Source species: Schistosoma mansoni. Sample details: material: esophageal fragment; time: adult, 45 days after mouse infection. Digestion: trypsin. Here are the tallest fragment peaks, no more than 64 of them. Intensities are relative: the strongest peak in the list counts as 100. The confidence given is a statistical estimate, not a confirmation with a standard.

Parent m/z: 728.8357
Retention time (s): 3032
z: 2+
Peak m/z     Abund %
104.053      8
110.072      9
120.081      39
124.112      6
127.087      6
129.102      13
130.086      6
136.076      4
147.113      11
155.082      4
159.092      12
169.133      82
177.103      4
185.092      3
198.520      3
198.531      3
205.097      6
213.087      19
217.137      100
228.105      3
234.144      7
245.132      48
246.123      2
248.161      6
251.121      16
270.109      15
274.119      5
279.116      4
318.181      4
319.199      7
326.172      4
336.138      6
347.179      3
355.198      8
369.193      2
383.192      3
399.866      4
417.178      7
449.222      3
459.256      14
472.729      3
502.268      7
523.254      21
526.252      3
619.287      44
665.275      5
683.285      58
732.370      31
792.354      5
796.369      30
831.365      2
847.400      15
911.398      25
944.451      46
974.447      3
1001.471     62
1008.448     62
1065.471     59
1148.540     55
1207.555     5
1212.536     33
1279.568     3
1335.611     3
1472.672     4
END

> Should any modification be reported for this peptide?
Affirmative: carbamidomethylation on C8 and oxidation on M10.

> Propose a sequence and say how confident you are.
IMFGPDIC[Carbamidomethyl]GM[Oxidation]ATK - very strong

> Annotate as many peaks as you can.
imm M at 104.053, imm F at 120.081, GP-CO internal at 127.087, y1-H2O at 129.102, y1-NH3 at 130.086, y1 at 147.113, GP internal at 155.082, FG-CO internal at 177.103, PD-CO internal at 185.092, FG internal at 205.097, PD internal at 213.087, a2 at 217.137, b2 at 245.132, y2 at 248.161, MF-CO internal at 251.121, GPD internal at 270.109, MF internal at 279.116, y3 at 319.199, PDI internal at 326.172, MFG internal at 336.138, GPDI internal at 383.192, FGPD internal at 417.178, b4 at 449.222, y5-CH4SO at 459.256, y5 at 523.254, y6-CH4SO at 619.287, y6-H2O at 665.275, y6 at 683.285, y7-CH4SO at 732.370, y7 at 796.369, y8-CH4SO at 847.400, y8 at 911.398, y9-CH4SO at 944.451, y10-CH4SO at 1001.471, y9 at 1008.448, y10 at 1065.471, y11-CH4SO at 1148.540, y11 at 1212.536

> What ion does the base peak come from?
At m/z 217.137: a2, corresponding to the first 2 residues (IM), charge 1+, minus CO.

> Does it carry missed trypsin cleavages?
No missed cleavages.